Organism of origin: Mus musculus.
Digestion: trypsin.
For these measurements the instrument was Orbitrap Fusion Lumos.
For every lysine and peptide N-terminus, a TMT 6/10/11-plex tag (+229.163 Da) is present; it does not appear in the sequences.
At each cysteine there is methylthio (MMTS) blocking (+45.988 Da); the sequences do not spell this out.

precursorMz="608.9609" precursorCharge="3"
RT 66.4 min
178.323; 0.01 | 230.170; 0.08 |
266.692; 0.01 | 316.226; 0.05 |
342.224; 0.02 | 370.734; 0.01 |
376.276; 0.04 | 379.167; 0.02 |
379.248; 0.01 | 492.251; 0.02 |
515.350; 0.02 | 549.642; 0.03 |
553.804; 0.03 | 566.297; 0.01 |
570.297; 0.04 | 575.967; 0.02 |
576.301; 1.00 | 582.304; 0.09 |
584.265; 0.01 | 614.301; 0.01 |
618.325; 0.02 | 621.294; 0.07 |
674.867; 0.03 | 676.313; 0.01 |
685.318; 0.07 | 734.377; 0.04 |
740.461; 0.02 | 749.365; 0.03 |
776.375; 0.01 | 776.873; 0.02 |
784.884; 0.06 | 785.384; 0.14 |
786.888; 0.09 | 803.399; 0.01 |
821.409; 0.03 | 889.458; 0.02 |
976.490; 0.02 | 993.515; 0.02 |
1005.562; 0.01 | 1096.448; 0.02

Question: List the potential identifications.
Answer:
- CIELSCGS(ph)VRK | 0.99

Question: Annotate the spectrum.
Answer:
230.170 → whole tag
266.692 → y2^2+
316.226 → y3^2+
376.276 → y1
379.167 → b1
379.248 → y5-98^2+
492.251 → b2
515.350 → y2-17
553.804 → y8-98^2+
576.301 → prec-98^3+
618.325 → y9-98^2+
621.294 → b3
674.867 → y10-98^2+
676.313 → b10-98^2+
734.377 → b4
803.399 → b5-18
821.409 → b5
993.515 → y7-98
1096.448 → b8-98

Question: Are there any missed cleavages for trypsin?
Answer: 1 missed, following R10.

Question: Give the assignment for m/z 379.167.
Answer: At m/z 379.167: b1, corresponding to the first residue (C), charge 1+.